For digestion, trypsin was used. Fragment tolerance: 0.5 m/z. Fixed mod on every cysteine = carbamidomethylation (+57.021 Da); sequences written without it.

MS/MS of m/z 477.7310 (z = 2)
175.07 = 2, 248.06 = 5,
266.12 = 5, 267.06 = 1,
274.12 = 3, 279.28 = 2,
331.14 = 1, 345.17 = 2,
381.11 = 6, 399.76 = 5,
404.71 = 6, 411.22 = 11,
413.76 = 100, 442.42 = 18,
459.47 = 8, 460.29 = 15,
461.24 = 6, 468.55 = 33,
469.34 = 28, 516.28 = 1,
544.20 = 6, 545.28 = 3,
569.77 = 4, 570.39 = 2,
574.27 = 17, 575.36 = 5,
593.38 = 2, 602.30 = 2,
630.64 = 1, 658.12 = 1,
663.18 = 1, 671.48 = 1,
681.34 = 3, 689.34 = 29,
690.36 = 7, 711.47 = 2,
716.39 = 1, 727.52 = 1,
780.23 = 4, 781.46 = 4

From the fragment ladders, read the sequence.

From precursor m/z 477.7310 and charge 2+, the neutral mass comes to 953.447 Da.

y series, reading in from the C-terminus, initial value water plus a proton (19.018):
y1 175.07: +156.05 = R
y2 274.12: +99.05 = V
y3 411.22: +137.10 = H
y4 574.27: +163.05 = Y
y5 689.34: +115.07 = D
Step from the final y ion to the whole peptide (MH+): 265.11 = a gap that may be H + K/Q (this step gives no order)

b-ion series, N-terminus onward, starting at 1.007 (a proton):
b 266.12: +265.11 = a gap that may be H + K/Q (this step gives no order)
b 381.11: +114.99 = D
b 544.20: +163.09 = Y
b 681.34: +137.14 = H
b 780.23: +98.89 = V
What remains between the final b ion and the whole peptide (MH+, less water)? 156.21 = R

These steps get as far as [gap 265.11]DYHVR, leaving the gaps open.

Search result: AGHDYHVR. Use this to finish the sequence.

AGH weighs 265.117, for the gap of 265.11.
Its calculated mass is 953.447 Da, and the precursor gives 953.447.

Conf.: near certain
Peak labels: 175.07 [y1] | 274.12 [y2] | 411.22 [y3] | 574.27 [y4] | 689.34 [y5] | 413.76 [y6(2+)] | 442.42 [y7(2+)] | 266.12 [b3] | 381.11 [b4] | 544.20 [b5] | 681.34 [b6] | 780.23 [b7] | 404.71 [y6-H2O(2+)] | 248.06 [b3-H2O] | 468.55 [precursor-H2O(2+)] | 545.28 [b5 iso1] | 575.36 [y4 iso1] | 690.36 [y5 iso1]